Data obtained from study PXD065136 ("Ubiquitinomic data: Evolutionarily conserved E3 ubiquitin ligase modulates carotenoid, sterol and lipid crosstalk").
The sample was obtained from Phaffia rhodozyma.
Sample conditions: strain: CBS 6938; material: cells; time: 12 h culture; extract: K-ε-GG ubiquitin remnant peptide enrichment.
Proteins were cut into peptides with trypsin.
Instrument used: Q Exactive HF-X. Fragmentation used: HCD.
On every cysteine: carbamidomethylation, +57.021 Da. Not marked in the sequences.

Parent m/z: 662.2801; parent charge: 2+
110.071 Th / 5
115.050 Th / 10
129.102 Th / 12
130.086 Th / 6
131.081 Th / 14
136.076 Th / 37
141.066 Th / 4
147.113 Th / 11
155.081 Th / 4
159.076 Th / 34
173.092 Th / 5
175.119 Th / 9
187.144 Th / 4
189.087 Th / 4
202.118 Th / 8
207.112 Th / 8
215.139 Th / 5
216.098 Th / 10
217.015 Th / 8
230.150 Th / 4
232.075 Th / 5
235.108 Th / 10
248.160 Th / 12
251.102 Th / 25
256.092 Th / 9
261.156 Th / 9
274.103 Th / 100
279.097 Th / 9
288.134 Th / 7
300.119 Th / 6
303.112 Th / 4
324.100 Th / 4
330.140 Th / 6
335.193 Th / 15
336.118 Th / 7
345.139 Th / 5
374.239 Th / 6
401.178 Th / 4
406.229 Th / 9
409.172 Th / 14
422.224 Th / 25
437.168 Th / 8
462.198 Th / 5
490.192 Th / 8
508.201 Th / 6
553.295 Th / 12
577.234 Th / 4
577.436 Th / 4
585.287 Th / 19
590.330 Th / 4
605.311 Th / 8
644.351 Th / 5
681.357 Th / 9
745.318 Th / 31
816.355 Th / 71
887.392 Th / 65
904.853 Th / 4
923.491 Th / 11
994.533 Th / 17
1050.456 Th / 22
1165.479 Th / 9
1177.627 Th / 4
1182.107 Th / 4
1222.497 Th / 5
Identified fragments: 274.103 b3, 816.355 y7, 887.392 y8, 136.076 imm Y, 159.076 b2, 745.318 y6, 422.224 y4, 251.102 YS internal, 1050.456 y9, 585.287 y5, 335.193 y3, 131.081 a2, 409.172 a4, 129.102 y1-H2O, 248.160 y2, 147.113 y1, 235.108 YA internal, 256.092 b3-H2O, 1165.479 y10, 279.097 DY internal, 437.168 b4, 490.192 b5-H2O, 207.112 YA-CO internal, 336.118 GDY internal, 508.201 b5, 130.086 y1-NH3, 232.075 AC internal, 1222.497 y11, 141.066 b2-H2O, 230.150 y2-H2O, 189.087 ST internal, 324.100 CY internal, 303.112 AAC internal
Top candidate: TGDYAACYSSTK - near certain, 99%
Molecular formula: C55H82N14O22S
Calculated monoisotopic mass: 1322.5449 Da
Bonds covered: 11 of 11
From protein: Predicted short chain-type dehydrogenase (A0A0F7SG31)
Protein positions: 161-172
Organism: Phaffia rhodozyma
Measured neutral mass: 1322.546 Da
Stretches of unproven order: none